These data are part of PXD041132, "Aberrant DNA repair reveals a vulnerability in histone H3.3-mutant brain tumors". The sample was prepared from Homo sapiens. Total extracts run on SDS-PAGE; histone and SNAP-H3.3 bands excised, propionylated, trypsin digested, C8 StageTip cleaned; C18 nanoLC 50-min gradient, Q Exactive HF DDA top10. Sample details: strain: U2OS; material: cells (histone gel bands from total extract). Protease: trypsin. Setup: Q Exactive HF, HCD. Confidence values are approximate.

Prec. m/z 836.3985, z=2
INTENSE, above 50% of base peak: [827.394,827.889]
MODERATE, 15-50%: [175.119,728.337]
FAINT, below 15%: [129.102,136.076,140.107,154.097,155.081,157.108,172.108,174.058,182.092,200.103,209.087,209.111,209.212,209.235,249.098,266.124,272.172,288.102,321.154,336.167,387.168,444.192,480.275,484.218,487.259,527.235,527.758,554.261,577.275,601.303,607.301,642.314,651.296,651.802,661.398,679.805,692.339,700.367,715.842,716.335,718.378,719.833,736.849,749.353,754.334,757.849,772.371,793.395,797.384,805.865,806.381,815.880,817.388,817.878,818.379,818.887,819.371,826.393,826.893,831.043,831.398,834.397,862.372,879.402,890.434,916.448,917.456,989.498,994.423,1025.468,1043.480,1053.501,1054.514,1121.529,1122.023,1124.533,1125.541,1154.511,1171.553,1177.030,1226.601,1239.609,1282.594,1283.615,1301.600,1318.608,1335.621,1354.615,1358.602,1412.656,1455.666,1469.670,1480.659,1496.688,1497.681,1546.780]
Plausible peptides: {"QAPGPARDYSQYYR": 0.99}
PTMs: none; Calculated monoisotopic mass: 1670.7801 Da; Precursor mass error: +1.4 ppm; Intensity explained: 60%; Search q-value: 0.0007; Order taken from the database: P3-G4, P5-R7
Ions assigned: 175.12 [y1], 716.34 [y5], 879.40 [y6], 994.42 [y7], 1318.61 [y10], 736.85 [y12++], 772.37 [y13++], 200.10 [b2], 793.40 [b8], 1043.48 [b10], 1171.55 [b11], 1497.68 [b13], 749.35 [b13++], 157.11 [y1-H2O], 321.15 [y2-NH3], 484.22 [y3-NH3], 862.37 [y6-NH3], 1301.60 [y10-NH3], 651.30 [y10-NH3++], 1358.60 [y11-NH3], 679.81 [y11-NH3++], 1455.67 [y12-NH3], 728.34 [y12-NH3++], 182.09 [b2-H2O], 336.17 [b4-H2O], 1025.47 [b10-H2O], 1154.51 [b11-NH3], 577.28 [b11-H2O++], 1480.66 [b13-NH3], 172.11 [a2], 827.39 [precursor-H2O++], 827.89 [precursor-NH3++], 155.08 [int PG], 136.08 [immonium Y], 651.80 [y10-NH3++ isotope]